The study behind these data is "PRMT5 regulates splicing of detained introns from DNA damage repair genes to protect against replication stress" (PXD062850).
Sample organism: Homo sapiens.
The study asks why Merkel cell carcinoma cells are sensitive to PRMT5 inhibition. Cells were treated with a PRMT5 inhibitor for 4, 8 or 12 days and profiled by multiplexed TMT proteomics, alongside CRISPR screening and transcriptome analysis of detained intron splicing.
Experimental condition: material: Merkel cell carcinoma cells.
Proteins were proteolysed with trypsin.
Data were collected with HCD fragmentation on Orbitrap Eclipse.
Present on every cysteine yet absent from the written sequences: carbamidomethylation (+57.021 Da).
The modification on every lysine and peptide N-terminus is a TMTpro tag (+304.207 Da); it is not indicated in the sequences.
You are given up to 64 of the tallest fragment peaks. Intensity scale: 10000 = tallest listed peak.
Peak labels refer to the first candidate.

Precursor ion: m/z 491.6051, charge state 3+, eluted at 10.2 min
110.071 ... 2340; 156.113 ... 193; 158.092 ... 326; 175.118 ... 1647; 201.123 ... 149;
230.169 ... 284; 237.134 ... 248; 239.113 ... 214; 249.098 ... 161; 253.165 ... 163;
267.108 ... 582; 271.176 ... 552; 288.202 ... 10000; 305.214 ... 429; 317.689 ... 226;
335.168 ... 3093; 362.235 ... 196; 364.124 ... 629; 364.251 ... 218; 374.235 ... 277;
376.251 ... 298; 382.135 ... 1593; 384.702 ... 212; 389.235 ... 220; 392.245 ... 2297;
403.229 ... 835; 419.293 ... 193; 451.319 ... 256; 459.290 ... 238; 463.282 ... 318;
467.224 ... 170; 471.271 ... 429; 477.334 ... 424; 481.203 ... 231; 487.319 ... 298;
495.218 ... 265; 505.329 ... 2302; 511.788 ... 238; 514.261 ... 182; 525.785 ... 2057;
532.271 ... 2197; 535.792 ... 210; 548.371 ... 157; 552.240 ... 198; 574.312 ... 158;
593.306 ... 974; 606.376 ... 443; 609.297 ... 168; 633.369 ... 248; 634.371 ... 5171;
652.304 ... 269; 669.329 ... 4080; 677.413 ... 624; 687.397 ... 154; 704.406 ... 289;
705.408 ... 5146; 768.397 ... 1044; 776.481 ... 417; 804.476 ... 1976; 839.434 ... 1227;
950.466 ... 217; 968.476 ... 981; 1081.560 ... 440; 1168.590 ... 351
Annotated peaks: 175.118 (y1 +R), 288.202 (y2 +I), 403.229 (y3 +D), 532.271 (y4 +E), 669.329 (y5 +H), 335.168 (y5(2+)), 768.397 (y6 +V), 384.702 (y6(2+)), 839.434 (y7 +A), 968.476 (y8 +E), 1081.560 (y9 +I), 392.245 (b1 +S), 505.329 (b2 +I), 634.371 (b3 +E), 705.408 (b4 +A), 804.476 (b5 +V), 471.271 (b6(2+) +H), 535.792 (b7(2+) +E), 593.306 (b8(2+) +D), 158.092 (y1-NH3), 271.176 (y2-NH3), 514.261 (y4-H2O), 652.304 (y5-NH3), 950.466 (y8-H2O), 487.319 (b2-H2O), 687.397 (b4-H2O), 364.251 (a1), 477.334 (a2), 606.376 (a3), 677.413 (a4), 776.481 (a5), 237.134 (internal-VH), 239.113 (internal-HE-CO), 249.098 (internal-HE-H2O), 267.108 (internal-HE), 364.124 (internal-HED-H2O), 382.135 (internal-HED), 481.203 (internal-VHED), 495.218 (internal-HEDI), 110.071 (imm H), 305.214 (tag ion)
Match: SIEAVHEDIR
How sure: 0.99
Runners-up: none close
Elemental formula: C57[13C]7H106N16[15N]2O21
Monoisotopic mass: 1471.7955 Da
Precursor error: -1.4 ppm
Intensity explained: 89%
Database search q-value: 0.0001
Protein's organism: Homo sapiens
Order not shown by the fragments: none